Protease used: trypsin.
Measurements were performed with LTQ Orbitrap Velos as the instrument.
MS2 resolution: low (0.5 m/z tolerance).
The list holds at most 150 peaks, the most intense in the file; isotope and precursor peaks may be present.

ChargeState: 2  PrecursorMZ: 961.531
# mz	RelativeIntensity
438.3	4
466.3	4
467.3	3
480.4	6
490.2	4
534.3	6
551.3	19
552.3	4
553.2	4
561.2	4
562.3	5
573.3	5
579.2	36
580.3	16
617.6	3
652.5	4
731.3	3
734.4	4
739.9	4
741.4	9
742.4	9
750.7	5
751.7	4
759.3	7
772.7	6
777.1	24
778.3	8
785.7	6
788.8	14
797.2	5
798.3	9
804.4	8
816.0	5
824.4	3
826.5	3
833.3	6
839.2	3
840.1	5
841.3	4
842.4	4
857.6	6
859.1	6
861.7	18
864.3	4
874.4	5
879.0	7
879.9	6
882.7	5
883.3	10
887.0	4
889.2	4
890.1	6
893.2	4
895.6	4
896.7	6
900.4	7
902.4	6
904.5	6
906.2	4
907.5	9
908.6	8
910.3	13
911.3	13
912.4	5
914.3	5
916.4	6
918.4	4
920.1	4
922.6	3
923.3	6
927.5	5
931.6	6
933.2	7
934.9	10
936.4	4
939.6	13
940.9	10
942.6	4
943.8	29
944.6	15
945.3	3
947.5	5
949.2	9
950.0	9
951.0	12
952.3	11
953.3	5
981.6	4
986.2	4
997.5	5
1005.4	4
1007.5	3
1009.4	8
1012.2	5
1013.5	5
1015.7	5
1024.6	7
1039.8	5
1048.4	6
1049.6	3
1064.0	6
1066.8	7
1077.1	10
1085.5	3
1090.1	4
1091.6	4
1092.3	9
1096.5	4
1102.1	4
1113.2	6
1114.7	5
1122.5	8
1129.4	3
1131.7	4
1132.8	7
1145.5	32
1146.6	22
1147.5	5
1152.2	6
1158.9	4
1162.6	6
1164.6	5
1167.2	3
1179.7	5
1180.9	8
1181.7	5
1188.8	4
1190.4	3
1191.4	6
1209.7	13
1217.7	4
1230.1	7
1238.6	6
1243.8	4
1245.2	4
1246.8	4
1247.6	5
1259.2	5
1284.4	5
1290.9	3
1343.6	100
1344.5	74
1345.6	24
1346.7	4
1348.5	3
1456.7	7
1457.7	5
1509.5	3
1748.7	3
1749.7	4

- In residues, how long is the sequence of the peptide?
  18 residues in total.

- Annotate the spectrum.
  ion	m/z
y6	741.4
y9 +PPI	1048.4
y10 +P	1145.5
y12 +PT	1343.6
y13 +L	1456.7
y16++ +GAH	861.7
b6	579.2
b8 +PT	777.1
b6-H2O	561.2
b8-H2O	759.3
a6	551.3
precursor-H2O++	952.3
b6 isotope	580.3
b8 isotope	778.3
y9 isotope	1049.6
y10 isotope	1146.6
y12 isotope	1344.5
y13 isotope	1457.7

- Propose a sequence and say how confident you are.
  AEGAHLPTPPPIPVEIQR
Certainty: 99%